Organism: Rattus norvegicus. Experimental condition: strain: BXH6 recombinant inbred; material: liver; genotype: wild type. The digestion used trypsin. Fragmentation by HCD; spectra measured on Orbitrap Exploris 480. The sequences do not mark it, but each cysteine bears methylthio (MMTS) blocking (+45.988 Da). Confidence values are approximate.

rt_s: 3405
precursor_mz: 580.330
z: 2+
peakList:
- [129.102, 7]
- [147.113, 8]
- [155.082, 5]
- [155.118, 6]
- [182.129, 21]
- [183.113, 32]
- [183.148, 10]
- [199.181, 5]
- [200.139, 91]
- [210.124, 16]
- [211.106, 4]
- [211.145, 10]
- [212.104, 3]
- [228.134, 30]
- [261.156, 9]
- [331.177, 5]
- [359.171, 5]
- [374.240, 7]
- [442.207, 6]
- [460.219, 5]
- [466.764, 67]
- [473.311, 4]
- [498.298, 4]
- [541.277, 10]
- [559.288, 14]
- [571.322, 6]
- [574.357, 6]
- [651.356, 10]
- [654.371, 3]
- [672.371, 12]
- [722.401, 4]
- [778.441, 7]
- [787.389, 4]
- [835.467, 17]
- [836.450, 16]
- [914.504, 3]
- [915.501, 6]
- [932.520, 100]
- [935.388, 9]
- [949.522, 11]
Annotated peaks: y1 +K (147.11), y2 +N (261.16), y3 +I (374.24), y4 +V (473.31), y5 +T (574.36), y7 +GF (778.44), y8 +G (835.47), y9 +P (932.52), y9(2+) (466.76), b2 +QV (228.13), y1-18 (129.10), y9-18 (914.50), y9-17 (915.50), b2-18 (210.12), b2-17 (211.11), a2 (200.14), precursor-18(2+) (571.32), internal PG (155.08), internal PGG (212.10), internal PGGF (359.17), internal PGGFT (460.22), internal PGGFTV (559.29)
Plausible peptides: {"QVPGGFTVINK": "99%"}
Formula: C53H86N14O15
Theoretical neutral mass: 1158.6397 Da
Matched intensity: 70%
Bonds covered: 8 of 10
Protein: Homogentisate 1,2-dioxygenase (Hgd, A6IR88)
Protein's organism: Rattus norvegicus
Precursor neutral mass: 1158.645 Da
Residues whose order the peaks leave open: Q1-V2, G5-F6